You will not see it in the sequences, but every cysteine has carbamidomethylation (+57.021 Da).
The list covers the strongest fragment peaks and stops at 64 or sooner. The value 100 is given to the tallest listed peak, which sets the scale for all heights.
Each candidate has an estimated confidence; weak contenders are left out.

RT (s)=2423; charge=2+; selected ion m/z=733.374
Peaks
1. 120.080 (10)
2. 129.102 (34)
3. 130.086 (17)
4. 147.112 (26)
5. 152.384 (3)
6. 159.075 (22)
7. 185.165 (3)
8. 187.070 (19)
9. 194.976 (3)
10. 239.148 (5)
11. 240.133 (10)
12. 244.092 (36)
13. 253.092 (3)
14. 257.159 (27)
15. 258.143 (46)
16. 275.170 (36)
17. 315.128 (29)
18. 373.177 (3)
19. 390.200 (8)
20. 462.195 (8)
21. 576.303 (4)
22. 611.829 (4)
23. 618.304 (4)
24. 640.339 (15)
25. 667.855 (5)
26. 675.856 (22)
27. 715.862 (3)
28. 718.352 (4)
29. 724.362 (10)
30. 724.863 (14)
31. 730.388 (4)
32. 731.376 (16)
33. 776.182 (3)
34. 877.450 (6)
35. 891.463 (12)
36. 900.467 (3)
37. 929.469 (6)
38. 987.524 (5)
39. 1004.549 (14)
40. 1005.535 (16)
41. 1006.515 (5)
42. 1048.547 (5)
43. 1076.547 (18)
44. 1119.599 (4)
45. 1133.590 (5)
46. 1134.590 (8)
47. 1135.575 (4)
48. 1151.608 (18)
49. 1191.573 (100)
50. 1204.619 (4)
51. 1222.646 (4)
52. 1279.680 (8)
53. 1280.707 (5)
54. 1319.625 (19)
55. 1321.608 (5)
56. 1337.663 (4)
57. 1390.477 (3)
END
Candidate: DAGAFIRPTFDQK
ID confidence: 99%
Next best: nothing close
Mods: none
Chemical formula: C66H100N18O20
Theoretical neutral mass: 1464.7361 Da
Share of listed intensity explained: 85%
Cleavages seen: 11 of 12
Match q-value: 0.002
Source protein: Ubiquitin carboxyl-terminal hydrolase (usp-5, A0A8D9I6U5)
Residues: 12-24
Neutral mass: 1464.733 Da
Specificity: one end was not made by the enzyme
Residues whose order the peaks leave open: P8-T9
Assignments:
120.080: F immonium
129.102: y1-H2O
130.086: y1-NH3
147.112: y1
159.075: a2
187.070: b2
244.092: b3
257.159: y2-H2O
258.143: y2-NH3
275.170: y2
315.128: b4
390.200: y3
462.195: b5
576.303: y9++
611.829: y10++
640.339: y11++
675.856: y12++
724.362: parent-H2O++
724.863: parent-NH3++
731.376: b7
891.463: y7
929.469: b9
987.524: y8-NH3
1004.549: y8
1048.547: a10
1076.547: b10
1133.590: y9-H2O
1134.590: y9-NH3
1151.608: y9
1191.573: b11
1222.646: y10
1279.680: y11
1319.625: b12

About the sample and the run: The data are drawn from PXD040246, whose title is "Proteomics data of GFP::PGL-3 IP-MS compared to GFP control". Sample from Caenorhabditis elegans. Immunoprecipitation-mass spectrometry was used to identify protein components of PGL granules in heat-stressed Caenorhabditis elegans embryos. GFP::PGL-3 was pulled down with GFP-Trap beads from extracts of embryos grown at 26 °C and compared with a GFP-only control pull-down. Sample conditions: material: embryos; treatment: heat stress (26 °C); extract: GFP-Trap immunoprecipitation. Digestion protease: trypsin. Fragmentation by HCD; spectra measured on Orbitrap Exploris 480.